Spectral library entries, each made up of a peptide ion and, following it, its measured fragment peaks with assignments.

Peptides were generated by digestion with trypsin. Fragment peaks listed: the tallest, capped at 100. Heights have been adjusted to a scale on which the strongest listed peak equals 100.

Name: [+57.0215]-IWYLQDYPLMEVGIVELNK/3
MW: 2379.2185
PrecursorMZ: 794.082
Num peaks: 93
171.113 2 b1
175.097 2
177.112 4
181.915 2
183.149 18 int(PL-28)
198.109 2
198.123 18
201.123 3 int(EV-28)
209.092 4
211.144 18 int(PL)
213.159 3 int(IV)
216.099 4 int(QD-28)
221.139 3
226.119 13
228.134 2 int(LN)
228.169 2
229.119 10 int(EV)
233.095 6 int(ME-28)
243.145 5 y2-18
244.092 6 int(QD)
244.130 3 y2-17
249.159 3
251.102 3
261.091 18 int(ME)
261.155 31 y2
269.127 2
270.181 4 int(VGI)
275.209 2
285.157 3
286.140 3 int(EVG)
329.197 43 a2
330.139 3
339.512 2
342.189 3
353.218 5
357.192 64 b2
360.152 2
374.240 21 y3
381.212 3
399.224 13 int(EVGI)
406.250 3
443.231 3
468.732 4
471.226 27 int(PLME)
474.236 3
485.273 4 y4-18
503.283 26 y4
506.255 5
512.307 5
520.253 100 b3
568.775 20
570.296 4 int(PLMEV)
581.813 3
583.263 5
591.292 5 int(WYLQ)
602.352 35 y5
609.312 3
625.324 3
627.329 6
633.341 35 b4
671.380 9 y12^2
702.884 13
706.309 3
715.434 17 y6
745.439 4
755.434 4 y7-17
759.423 4
761.398 13 b5
772.458 85 y7
774.456 12
789.439 5
791.977 4
854.365 6
857.019 15
866.512 17
871.527 32 y8
876.425 88 b6
901.828 6
924.409 4
926.423 4
979.603 4
989.547 4
1000.572 25 y9
1006.600 5
1011.492 15 a7
1039.491 48 b7
1071.105 21
1131.608 36 y10
1132.625 19
1133.612 6
1244.696 15 y11
1249.631 11 b9
1341.742 16 y12
Certainty: 90%

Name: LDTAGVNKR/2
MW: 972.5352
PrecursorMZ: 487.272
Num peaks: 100
84.087 1
86.097 8 imm. L/I
101.070 2
129.097 2
129.107 2
145.094 2
147.111 2
173.083 2
175.117 5 y1
177.098 5
183.109 5
189.093 1
201.120 9 a2
209.086 1
217.077 2
217.110 2
226.114 3
228.125 3
228.135 2 int(AGV)
229.116 15 b2
260.186 2
260.198 3
270.106 2
276.165 3
285.140 2
303.213 3 y2
312.156 4 b3-18
330.161 6 b3
341.222 1
345.142 2
357.210 2
383.199 2 b4-18
384.197 2
400.231 3 y3-17
407.181 1
413.205 2
417.255 8 y3
417.277 2
421.737 2
422.220 2 y8-17^2
430.719 2
431.245 2
433.234 2
435.723 6
435.748 4
451.187 1
464.744 2
470.299 2
479.248 1
481.203 2
508.252 1
516.321 5 y4
517.258 1
539.278 2 b6-18
548.260 1
549.276 2
556.313 4 y5-17
567.277 3
567.295 5
573.342 56
573.347 3 y5
594.289 2
644.361 9
644.379 4
644.385 29 y6
661.347 3
666.343 1
666.371 2
701.391 2
709.391 2
711.365 2
727.416 4 y7-18
728.407 2 y7-17
745.422 28
745.424 26 y7
745.449 7
746.474 1
748.384 6
749.409 1
755.410 1
758.331 1
758.369 1
802.415 1
825.416 2
832.384 2
842.434 2 y8-18
842.463 2
843.441 3 y8-17
845.430 7
845.459 2
857.418 3
857.460 3
860.453 26 y8
860.494 4
861.437 4
933.465 3
937.537 2
955.530 9
971.428 1
973.539 100 precursor
Certainty: 99%

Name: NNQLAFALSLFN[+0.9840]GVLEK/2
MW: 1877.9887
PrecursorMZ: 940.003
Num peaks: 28
130.087 9 y1-17
136.076 100
136.499 8
141.103 8
147.114 10 y1
160.737 9
181.060 12
187.108 12
189.397 9
209.104 13
210.026 11
215.138 12
219.081 13
229.094 16 b2
286.022 11
346.136 12
357.153 63 b3
389.238 12 y3
400.942 12
414.175 14
545.333 22 y5
560.467 15
660.357 23 y6
807.425 28 y7
840.471 21
1338.713 23 y12
1339.750 21
1409.757 22 y13
Certainty: 99%